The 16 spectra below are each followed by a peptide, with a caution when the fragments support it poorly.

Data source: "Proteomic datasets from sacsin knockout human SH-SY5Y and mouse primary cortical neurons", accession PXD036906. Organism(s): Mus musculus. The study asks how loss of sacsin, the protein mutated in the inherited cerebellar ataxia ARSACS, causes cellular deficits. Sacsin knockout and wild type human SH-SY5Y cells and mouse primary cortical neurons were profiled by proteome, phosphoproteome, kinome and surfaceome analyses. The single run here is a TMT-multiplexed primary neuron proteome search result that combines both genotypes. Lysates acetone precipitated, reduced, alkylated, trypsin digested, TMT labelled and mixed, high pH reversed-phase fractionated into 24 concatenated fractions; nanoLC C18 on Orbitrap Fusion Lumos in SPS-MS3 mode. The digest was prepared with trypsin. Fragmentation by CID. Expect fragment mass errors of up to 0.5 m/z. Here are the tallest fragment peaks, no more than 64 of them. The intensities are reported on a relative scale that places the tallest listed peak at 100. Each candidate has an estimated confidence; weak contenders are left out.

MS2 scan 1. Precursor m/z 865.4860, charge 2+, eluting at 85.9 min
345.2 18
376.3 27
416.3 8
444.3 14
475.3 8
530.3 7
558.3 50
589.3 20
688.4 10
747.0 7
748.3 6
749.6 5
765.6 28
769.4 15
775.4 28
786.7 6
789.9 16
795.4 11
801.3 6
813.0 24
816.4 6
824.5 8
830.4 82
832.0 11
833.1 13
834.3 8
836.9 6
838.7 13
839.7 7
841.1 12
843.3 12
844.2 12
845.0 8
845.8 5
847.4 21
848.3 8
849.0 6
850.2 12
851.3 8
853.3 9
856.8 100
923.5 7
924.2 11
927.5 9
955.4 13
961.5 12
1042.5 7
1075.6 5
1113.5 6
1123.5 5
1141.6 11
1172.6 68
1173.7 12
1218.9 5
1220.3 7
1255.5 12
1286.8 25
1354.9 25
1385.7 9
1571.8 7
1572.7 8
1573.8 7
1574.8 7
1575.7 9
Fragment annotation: 376.3 y1 | 475.3 y2 | 589.3 y3 | 688.4 y4 | 775.4 y5 | 961.5 y6 | 1075.6 y7 | 1172.6 y8 | 1286.8 y9 | 1385.7 y10 | 345.2 b1 | 444.3 b2 | 558.3 b3 | 769.4 b5 | 955.4 b6 | 1042.5 b7 | 1141.6 b8 | 1255.5 b9 | 1354.9 b10 | 1123.5 b8-H2O | 416.3 a2 | 530.3 a3 | 1113.5 a8 | 856.8 precursor-H2O²⁺ | 1173.7 y8+i
Top candidate: [TMT6plex]-N[Deamidated]VNPNWSVNVK[TMT6plex]
Match probability: 0.99
Matched intensity: 53%

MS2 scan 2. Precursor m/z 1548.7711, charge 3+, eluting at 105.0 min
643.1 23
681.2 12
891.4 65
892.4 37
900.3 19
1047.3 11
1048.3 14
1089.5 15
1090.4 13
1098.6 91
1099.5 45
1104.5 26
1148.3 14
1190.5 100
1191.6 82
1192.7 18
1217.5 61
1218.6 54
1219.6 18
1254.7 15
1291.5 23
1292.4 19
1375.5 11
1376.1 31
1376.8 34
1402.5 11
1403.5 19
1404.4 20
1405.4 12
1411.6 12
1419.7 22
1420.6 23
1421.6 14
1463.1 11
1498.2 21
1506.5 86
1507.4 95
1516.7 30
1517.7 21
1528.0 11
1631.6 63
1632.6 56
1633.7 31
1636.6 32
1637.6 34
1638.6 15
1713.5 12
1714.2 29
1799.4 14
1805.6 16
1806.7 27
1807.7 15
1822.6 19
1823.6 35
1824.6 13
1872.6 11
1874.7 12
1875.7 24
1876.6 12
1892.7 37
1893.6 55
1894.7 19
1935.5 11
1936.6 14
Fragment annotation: 681.2 y6 | 891.4 y8 | 1190.5 y11 | 1291.5 y12 | 1420.6 y13 | 1636.6 y15 | 1098.6 y19²⁺ | 1148.3 y20²⁺ | 1376.1 y24²⁺ | 1463.1 y26²⁺ | 1506.5 y27²⁺ | 1713.5 y30²⁺ | 643.1 b4 | 900.3 b6 | 1047.3 b7 | 1104.5 b8 | 1217.5 b9 | 1403.5 b10 | 1516.7 b11 | 1631.6 b12 | 1892.7 b15 | 1089.5 y19-H2O²⁺ | 1874.7 b15-H2O | 892.4 y8+i | 1191.6 y11+i | 1218.6 b9+i | 1292.4 y12+i | 1404.4 b10+i | 1421.6 y13+i | 1517.7 b11+i | 1632.6 b12+i | 1637.6 y15+i
Top candidate: [TMT6plex]-VQADEQFGIWLDSSSPEQTVPYLWSEETPTTPIGQAIHR as its M+2 isotope
Match probability: 0.85
Next best: [TMT6plex]-VQADEQFGIWLDSSSPEQ[Deamidated]TVPYLWSEETPTTPIGQAIHR as its M+1 isotope [0.10]
The 1 Da shift has two readings: isotope or deamidation.
Matched intensity: 62%

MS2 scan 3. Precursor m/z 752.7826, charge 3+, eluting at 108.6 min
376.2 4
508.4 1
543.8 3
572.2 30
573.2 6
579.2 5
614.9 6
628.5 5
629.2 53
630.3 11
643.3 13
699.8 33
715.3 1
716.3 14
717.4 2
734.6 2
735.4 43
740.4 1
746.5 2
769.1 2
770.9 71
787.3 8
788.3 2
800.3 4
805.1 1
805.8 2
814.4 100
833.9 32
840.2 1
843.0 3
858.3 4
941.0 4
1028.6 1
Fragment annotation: 376.2 y1 | 572.2 y3 | 629.2 y4 | 716.3 y5 | 787.3 y6 | 858.3 y7 | 543.8 b10²⁺ | 579.2 b11²⁺ | 614.9 b12²⁺ | 643.3 b13²⁺ | 699.8 b14²⁺ | 735.4 b15²⁺ | 770.9 b16²⁺ | 814.4 b17²⁺ | 843.0 b18²⁺ | 941.0 b20²⁺ | 833.9 b18-H2O²⁺ | 573.2 y3+i | 630.3 y4+i | 717.4 y5+i | 788.3 y6+i
Top candidate: [TMT6plex]-TAATTAAVVAAAGIAASGPVK[TMT6plex]
Match probability: 0.90
Matched intensity: 95%

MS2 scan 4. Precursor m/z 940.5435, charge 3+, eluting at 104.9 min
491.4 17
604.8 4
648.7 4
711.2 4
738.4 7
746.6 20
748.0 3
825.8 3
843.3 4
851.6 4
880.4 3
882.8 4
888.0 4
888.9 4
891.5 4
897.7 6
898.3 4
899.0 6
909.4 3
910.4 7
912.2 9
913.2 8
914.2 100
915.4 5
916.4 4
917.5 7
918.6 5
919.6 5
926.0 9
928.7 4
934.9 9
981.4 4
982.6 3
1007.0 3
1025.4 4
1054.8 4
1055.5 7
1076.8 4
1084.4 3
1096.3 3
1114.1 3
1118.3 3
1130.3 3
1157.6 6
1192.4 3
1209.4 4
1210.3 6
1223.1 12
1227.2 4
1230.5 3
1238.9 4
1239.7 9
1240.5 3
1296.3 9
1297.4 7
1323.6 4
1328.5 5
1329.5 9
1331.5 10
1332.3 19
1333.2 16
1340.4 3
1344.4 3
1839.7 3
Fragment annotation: 491.4 y4²⁺ | 1114.1 y16²⁺ | 1157.6 y17²⁺ | 1239.7 y18²⁺ | 912.2 b5 | 1025.4 b6 | 1223.1 b18²⁺ | 934.9 precursor-H2O³⁺
Top candidate: [TMT6plex]-LYSTW[Dioxidation]IGGSILASLDTFK[TMT6plex]K[TMT6plex]
Match probability: 0.85
Next best: something else [0.15]
Matched intensity: 15%

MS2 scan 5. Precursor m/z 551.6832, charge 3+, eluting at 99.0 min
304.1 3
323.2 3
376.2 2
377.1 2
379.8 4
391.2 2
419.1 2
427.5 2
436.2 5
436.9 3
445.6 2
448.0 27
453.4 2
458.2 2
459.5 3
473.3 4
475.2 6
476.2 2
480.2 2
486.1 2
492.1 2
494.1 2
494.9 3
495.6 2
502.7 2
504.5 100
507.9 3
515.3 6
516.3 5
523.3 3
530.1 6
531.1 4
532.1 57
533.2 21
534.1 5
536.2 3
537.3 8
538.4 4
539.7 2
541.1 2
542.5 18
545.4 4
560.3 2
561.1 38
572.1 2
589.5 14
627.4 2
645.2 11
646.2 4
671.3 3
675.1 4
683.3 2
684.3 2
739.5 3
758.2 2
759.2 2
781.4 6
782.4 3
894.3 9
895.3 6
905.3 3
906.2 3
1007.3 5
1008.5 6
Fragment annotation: 645.2 y5 | 758.2 y6 | 436.2 y7²⁺ | 1008.5 y8 | 781.4 b3 | 894.3 b4 | 448.0 b4²⁺ | 739.5 b9²⁺ | 504.5 b5²⁺ or y8²⁺ | 646.2 y5+i | 782.4 b3+i | 895.3 b4+i
Top candidate: [TMT6plex]-K[TMT6plex]GHIITLQQR as its M+1 isotope
Match probability: 0.80
Next best: something else [0.20]

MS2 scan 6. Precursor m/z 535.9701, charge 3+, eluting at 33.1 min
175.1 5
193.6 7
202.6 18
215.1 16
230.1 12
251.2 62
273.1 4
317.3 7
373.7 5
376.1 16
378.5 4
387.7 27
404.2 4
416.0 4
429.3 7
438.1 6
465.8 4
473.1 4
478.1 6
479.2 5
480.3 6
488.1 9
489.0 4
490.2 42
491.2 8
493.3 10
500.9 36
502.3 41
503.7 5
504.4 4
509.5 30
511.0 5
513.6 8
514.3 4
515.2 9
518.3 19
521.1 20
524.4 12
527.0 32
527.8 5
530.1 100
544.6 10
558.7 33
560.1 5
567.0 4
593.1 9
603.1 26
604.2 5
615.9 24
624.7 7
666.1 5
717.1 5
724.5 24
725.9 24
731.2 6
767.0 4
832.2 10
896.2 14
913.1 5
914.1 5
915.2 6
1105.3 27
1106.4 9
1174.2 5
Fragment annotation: 376.1 y1 | 490.2 y2 | 603.1 y3 | 731.2 y4 | 832.2 y5 | 524.4 y7²⁺ | 1105.3 y8 | 193.6 b1²⁺ | 500.9 b2 | 251.2 b2²⁺ | 387.7 b5²⁺ | 438.1 b6²⁺ | 502.3 b7²⁺ | 558.7 b8²⁺ | 615.9 b9²⁺ | 544.6 y8-NH3²⁺ or y8-H2O²⁺ | 491.2 y2+i | 604.2 y3+i | 1106.4 y8+i
Top candidate: [TMT6plex]-RN[Deamidated]GSETQLNK[TMT6plex]
Match probability: 0.90
Matched intensity: 45%

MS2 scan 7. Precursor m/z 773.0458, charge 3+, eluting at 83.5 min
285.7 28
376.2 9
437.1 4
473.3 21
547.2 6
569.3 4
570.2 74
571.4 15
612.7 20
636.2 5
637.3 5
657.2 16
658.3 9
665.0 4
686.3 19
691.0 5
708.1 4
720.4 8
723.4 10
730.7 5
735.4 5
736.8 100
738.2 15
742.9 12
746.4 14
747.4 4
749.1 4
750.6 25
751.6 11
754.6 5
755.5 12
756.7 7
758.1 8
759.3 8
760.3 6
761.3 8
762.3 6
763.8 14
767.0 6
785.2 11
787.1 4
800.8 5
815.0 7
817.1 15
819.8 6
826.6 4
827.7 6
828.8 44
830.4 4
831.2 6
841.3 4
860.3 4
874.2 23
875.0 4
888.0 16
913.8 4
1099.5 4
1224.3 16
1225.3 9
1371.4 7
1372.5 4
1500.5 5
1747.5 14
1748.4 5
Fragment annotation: 376.2 y1 | 473.3 y2 | 570.2 y3 | 285.7 y3²⁺ | 657.2 y4 | 817.1 y5 | 547.2 y7²⁺ | 691.0 b4 | 1224.3 b9 | 612.7 b9²⁺ | 1371.4 b10 | 686.3 b10²⁺ | 1500.5 b11 | 750.6 b11²⁺ | 1747.5 b13 | 874.2 b13²⁺ | 913.8 b14-H2O²⁺ | 767.0 precursor-H2O³⁺ | 571.4 y3+i | 658.3 y4+i | 1225.3 b9+i | 1372.5 b10+i | 1748.4 b13+i
Top candidate: [TMT6plex]-SC[Carbamidomethyl]LTN[Deamidated]GFDVFEC[Carbamidomethyl]SPPK[TMT6plex]
Match probability: 0.85
Next best: something else [0.15]
Matched intensity: 46%

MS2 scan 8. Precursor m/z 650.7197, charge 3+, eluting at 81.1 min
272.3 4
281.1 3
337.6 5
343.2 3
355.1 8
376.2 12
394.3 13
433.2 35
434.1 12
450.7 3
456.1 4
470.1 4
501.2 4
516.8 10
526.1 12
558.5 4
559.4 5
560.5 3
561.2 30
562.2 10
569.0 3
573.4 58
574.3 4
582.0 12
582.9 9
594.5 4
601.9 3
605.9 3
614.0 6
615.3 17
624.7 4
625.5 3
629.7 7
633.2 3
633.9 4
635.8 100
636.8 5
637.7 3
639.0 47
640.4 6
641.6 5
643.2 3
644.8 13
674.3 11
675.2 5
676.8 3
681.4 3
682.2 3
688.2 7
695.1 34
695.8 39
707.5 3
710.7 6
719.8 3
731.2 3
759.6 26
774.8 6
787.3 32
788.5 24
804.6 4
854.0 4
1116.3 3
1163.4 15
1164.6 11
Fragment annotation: 376.2 y1 | 433.2 y2 | 561.2 y3 | 281.1 y3²⁺ | 674.3 y4 | 337.6 y4²⁺ | 787.3 y5 | 394.3 y5²⁺ | 450.7 y6²⁺ | 501.2 y7²⁺ | 343.2 b1 | 456.1 b2 | 526.1 b7²⁺ | 1163.4 b8 | 582.0 b8²⁺ | 639.0 b9²⁺ | 695.8 b10²⁺ | 759.6 b11²⁺ | 355.1 b4-H2O²⁺ | 516.8 b7-H2O²⁺ | 573.4 b8-H2O²⁺ | 644.8 precursor-H2O³⁺ | 434.1 y2+i | 562.2 y3+i | 675.2 y4+i
Top candidate: [TMT6plex]-ILDRC[Trioxidation]ATILLQGK[TMT6plex]
Match probability: 0.85
Next best: something else [0.15]
Matched intensity: 57%

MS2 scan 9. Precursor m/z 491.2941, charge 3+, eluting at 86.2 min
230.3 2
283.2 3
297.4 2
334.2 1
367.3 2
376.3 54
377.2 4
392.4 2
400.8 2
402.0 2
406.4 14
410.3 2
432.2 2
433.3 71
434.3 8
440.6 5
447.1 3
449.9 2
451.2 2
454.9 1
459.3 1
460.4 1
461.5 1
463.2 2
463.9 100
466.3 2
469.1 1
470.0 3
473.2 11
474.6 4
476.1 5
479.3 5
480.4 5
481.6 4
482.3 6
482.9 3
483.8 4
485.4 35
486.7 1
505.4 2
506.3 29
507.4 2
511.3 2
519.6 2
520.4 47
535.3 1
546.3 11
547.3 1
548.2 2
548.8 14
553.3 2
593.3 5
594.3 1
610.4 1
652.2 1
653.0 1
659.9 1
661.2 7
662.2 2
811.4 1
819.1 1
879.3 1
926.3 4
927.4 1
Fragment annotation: 376.3 y1 | 433.3 y2 | 546.3 y3 | 661.2 y4 | 553.3 y7²⁺ | 367.3 b1 | 593.3 b3 | 406.4 b4²⁺ | 926.3 b5 | 463.9 b5²⁺ | 520.4 b6²⁺ | 548.8 b7²⁺ | 485.4 precursor-H2O³⁺ | 377.2 y1+i | 434.3 y2+i | 547.3 y3+i | 594.3 b3+i | 662.2 y4+i | 927.4 b5+i
Top candidate: [TMT6plex]-HLLW[Dioxidation]DLGK[TMT6plex]
Match probability: 0.90
Matched intensity: 73%

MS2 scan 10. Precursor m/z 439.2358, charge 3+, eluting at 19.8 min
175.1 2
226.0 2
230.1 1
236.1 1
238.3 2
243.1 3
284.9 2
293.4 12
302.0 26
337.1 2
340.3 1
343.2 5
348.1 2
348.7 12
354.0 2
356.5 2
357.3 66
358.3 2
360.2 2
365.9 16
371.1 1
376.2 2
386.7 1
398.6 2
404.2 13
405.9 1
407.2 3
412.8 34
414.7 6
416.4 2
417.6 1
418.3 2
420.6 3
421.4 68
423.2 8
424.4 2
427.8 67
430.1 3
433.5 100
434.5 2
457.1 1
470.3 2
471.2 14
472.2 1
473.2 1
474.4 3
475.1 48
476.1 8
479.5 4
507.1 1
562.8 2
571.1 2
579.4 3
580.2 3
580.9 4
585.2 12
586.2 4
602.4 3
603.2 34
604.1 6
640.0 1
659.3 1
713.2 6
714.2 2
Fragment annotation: 360.2 y3 | 475.1 y4 | 603.2 y5 | 302.0 y5²⁺ | 365.9 y6²⁺ | 423.2 y7²⁺ | 343.2 b1 | 471.2 b2 | 585.2 b3 | 713.2 b4 | 357.3 b4²⁺ | 421.4 b5²⁺ | 433.5 precursor-H2O³⁺ | 472.2 b2+i | 476.1 y4+i | 604.1 y5+i | 714.2 b4+i
Top candidate: [TMT6plex]-LQNQQN[Deamidated]GQR
Match probability: 0.95
Matched intensity: 65%

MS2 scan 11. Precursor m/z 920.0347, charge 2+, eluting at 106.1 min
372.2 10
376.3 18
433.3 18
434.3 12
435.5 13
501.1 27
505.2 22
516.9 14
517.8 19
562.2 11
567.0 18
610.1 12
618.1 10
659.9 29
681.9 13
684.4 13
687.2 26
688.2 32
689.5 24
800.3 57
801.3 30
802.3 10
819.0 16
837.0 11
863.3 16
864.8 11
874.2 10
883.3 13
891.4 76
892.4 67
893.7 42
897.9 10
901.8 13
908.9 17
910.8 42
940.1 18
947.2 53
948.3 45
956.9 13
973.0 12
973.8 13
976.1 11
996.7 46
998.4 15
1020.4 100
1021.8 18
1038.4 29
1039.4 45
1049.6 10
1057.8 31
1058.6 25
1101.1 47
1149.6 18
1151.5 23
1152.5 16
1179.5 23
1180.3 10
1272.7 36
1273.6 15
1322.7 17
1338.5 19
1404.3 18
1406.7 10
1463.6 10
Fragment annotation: 610.1 y3 | 891.4 y6 | 1038.4 y7 | 1151.5 y8 | 372.2 b2 | 501.1 b3 | 687.2 b4 | 800.3 b5 | 947.2 b6 | 910.8 precursor-H2O²⁺ | 801.3 b5+i | 1152.5 y8+i
Top candidate: [TMT6plex]-AAEWLFPLAFSK[TMT6plex] as its M+1 isotope
Match probability: 0.99
Matched intensity: 26%

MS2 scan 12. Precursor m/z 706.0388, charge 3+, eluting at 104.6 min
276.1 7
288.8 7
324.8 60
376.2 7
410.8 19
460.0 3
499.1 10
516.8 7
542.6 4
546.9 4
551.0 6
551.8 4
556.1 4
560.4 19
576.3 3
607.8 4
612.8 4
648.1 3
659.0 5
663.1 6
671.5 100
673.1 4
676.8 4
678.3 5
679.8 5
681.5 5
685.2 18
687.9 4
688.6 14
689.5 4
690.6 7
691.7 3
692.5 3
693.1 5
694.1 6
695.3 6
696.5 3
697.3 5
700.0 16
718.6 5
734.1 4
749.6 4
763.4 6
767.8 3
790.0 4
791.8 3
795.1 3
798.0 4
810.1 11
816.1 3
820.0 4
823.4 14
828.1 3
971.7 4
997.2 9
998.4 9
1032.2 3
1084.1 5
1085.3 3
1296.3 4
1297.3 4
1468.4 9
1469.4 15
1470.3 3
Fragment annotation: 997.2 y8 | 499.1 y8²⁺ | 324.8 b3²⁺ | 410.8 b5²⁺ | 516.8 b7²⁺ | 560.4 b8²⁺ | 734.1 b11²⁺ | 971.7 b15²⁺ | 700.0 precursor-H2O³⁺
Top candidate: [TMT6plex]-RFN[Deamidated]GDVLSPSYIQSFR
Match probability: 0.90
Matched intensity: 28%

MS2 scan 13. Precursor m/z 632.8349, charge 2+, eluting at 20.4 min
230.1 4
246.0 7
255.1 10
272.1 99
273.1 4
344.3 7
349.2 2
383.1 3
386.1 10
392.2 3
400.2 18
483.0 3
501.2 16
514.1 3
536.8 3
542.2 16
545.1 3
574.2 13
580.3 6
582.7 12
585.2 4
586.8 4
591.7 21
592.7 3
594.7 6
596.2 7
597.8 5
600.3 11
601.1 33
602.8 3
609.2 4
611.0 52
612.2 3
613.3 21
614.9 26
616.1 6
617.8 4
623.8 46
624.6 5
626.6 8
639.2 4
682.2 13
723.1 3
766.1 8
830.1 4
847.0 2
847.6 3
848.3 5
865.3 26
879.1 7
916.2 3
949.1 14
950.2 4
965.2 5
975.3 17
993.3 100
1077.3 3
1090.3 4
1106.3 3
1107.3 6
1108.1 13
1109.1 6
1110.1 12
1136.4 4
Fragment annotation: 272.1 y2 | 400.2 y3 | 501.2 y4 | 723.1 y6 | 879.1 y8 | 386.1 b1 | 542.2 b3 | 613.3 b4 | 865.3 b6 | 993.3 b7 | 1090.3 b8 | 255.1 y2-NH3 | 596.2 b4-NH3 | 848.3 b6-NH3 | 975.3 b7-H2O | 623.8 precursor-H2O²⁺
Top candidate: [TMT6plex]-RGVAC[Trioxidation]TQPR
Match probability: 0.90
Matched intensity: 52%

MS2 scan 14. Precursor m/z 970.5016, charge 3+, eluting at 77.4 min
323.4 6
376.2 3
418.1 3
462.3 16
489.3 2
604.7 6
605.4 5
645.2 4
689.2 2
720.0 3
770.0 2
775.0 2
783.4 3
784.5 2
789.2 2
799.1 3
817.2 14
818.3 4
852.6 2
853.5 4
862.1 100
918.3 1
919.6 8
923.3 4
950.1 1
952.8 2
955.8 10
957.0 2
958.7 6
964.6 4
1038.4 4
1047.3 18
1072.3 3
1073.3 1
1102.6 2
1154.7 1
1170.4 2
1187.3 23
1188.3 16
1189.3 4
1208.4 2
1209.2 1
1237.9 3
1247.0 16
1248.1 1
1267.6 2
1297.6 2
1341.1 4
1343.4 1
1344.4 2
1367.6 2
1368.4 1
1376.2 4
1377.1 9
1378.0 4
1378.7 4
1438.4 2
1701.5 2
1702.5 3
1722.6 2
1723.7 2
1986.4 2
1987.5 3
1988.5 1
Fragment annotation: 376.2 y1 | 645.2 y3 | 923.3 y5 | 462.3 y5²⁺ | 1038.4 y6 | 604.7 y8²⁺ | 720.0 y10²⁺ | 862.1 y13²⁺ | 919.6 y14²⁺ | 1047.3 y17²⁺ | 1247.0 y21²⁺ | 418.1 b2 | 689.2 b5 | 817.2 b6 | 1072.3 b9 | 1187.3 b10 | 1343.4 b12 | 1267.6 b22²⁺ | 1170.4 b10-NH3 | 789.2 a6 | 964.6 precursor-H2O³⁺ | 818.3 b6+i | 1073.3 b9+i | 1188.3 b10+i
Top candidate: [TMT6plex]-STPSSQPSAN[Deamidated]GVQTEGLDYDRLK[TMT6plex]
Match probability: 0.99
Matched intensity: 70%

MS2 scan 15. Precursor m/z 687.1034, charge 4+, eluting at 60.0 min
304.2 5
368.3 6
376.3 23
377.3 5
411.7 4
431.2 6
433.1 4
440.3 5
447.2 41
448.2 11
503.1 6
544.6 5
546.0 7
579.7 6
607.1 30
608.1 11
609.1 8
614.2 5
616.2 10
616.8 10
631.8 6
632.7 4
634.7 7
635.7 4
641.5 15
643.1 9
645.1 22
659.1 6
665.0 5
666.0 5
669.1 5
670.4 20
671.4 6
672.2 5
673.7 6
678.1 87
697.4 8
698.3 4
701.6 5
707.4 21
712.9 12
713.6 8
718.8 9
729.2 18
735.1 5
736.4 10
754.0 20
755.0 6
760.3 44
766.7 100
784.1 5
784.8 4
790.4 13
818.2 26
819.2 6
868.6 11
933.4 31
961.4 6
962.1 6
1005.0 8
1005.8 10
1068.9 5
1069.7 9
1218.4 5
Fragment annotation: 376.3 y1 | 447.2 y2 | 607.1 y3 | 304.2 y3²⁺ | 368.3 y4²⁺ | 411.7 y5²⁺ | 440.3 y6²⁺ | 1005.8 b5 | 631.8 b7²⁺ | 697.4 b8²⁺ | 754.0 b9²⁺ | 818.2 b10²⁺ | 868.6 b11²⁺ | 933.4 b12²⁺ | 961.4 b13²⁺ | 1005.0 b14²⁺ | 377.3 y1+i | 448.2 y2+i | 608.1 y3+i
Top candidate: [TMT6plex]-SSEDK[TMT6plex]QEMLQTEGSQC[Carbamidomethyl]AK[TMT6plex] as its M+2 isotope
Match probability: 0.99
Matched intensity: 32%

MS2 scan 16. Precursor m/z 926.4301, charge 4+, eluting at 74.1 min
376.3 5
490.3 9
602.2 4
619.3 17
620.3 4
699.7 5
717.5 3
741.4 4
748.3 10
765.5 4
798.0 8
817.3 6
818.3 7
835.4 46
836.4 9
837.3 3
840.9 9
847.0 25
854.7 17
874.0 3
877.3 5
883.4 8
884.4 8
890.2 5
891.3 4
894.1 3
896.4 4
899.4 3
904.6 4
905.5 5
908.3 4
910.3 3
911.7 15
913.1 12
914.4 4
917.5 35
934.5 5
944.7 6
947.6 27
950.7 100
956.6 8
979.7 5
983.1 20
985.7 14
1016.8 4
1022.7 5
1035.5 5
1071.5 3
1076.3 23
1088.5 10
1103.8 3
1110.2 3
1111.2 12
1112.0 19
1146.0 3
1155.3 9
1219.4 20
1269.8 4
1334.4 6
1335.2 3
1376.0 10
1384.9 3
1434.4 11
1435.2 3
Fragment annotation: 376.3 y1 | 490.3 y2 | 619.3 y3 | 748.3 y4 | 835.4 y5 | 934.5 y6 | 1035.5 y7 | 840.9 y13²⁺ | 798.0 b11²⁺ | 854.7 b12²⁺ | 947.6 b14²⁺ | 983.1 b15²⁺ | 1076.3 b17²⁺ | 1111.2 b18²⁺ | 1155.3 b19²⁺ | 1219.4 b20²⁺ | 1434.4 b24²⁺ | 817.3 y5-H2O | 917.5 y6-NH3 | 1376.0 b23-H2O²⁺ or b23-NH3²⁺ | 620.3 y3+i | 836.4 y5+i
Top candidate: [TMT6plex]-ETTYMEQSHEELGEAGEASQTETVSEENK[TMT6plex] as its M+1 isotope
Match probability: 0.85
Next best: [TMT6plex]-ETTYMEQSHEELGEAGEASQ[Deamidated]TETVSEENK[TMT6plex] [0.10]; [TMT6plex]-ETTYMEQ[Deamidated]SHEELGEAGEASQTETVSEENK[TMT6plex] [0.05]
The 1 Da shift has two readings: isotope or deamidation.
Matched intensity: 48%